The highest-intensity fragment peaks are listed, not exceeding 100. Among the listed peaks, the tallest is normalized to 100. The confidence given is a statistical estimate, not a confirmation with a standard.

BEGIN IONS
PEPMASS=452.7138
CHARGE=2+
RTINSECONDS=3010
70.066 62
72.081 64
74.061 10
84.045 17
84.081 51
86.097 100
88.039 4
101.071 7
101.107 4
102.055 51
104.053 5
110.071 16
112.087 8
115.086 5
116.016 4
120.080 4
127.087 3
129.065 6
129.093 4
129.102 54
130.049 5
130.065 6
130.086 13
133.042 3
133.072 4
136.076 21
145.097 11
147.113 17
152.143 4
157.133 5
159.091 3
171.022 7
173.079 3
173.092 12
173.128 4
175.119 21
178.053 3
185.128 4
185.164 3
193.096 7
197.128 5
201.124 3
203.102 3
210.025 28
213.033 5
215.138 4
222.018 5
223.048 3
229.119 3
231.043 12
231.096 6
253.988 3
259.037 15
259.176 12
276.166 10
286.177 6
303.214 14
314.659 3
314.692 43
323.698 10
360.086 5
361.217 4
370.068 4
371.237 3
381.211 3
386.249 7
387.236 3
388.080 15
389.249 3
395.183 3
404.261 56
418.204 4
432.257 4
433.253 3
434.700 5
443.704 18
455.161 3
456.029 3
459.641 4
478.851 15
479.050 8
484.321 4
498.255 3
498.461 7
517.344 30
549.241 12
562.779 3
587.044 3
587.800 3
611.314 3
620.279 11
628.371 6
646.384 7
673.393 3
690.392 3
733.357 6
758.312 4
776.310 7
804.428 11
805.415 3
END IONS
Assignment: C(pyrocam)DELTRK
Probability correct: 90%
Alternative assignments: none found
Modified residues: cyclised carbamidomethylation on C1
Theoretical neutral mass: 903.4120 Da
Mass error: +1.1 ppm
Intensity explained: 53%
Bond coverage: 6 of 6
Measured neutral mass: 903.413 Da
Residues whose order the peaks leave open: none
Interpreted peaks: 74.061 imm T | 84.045 imm E-H2O | 84.081 imm K-NH3 | 86.097 imm L/I | 88.039 imm D | 101.107 imm K | 102.055 imm E | 112.087 imm R-NH3 | 116.016 a1 | 129.102 y1-H2O | 130.086 y1-NH3 | 147.113 y1 | 231.043 a2 | 259.037 b2 | 259.176 y4++ | 303.214 y2 | 314.692 y5-H2O++ | 323.698 y5++ | 360.086 a3 | 370.068 b3-H2O | 371.237 int(LTR) | 381.211 y6++ | 386.249 y3-H2O | 387.236 y3-NH3 | 388.080 b3 | 404.261 y3 | 443.704 precursor-H2O++ | 517.344 y4 | 628.371 y5-H2O | 646.384 y5 | 758.312 b6

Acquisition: The study covers Homo sapiens and Mus musculus. Proteins were cut into peptides with trypsin. The measurements were made on Q Exactive.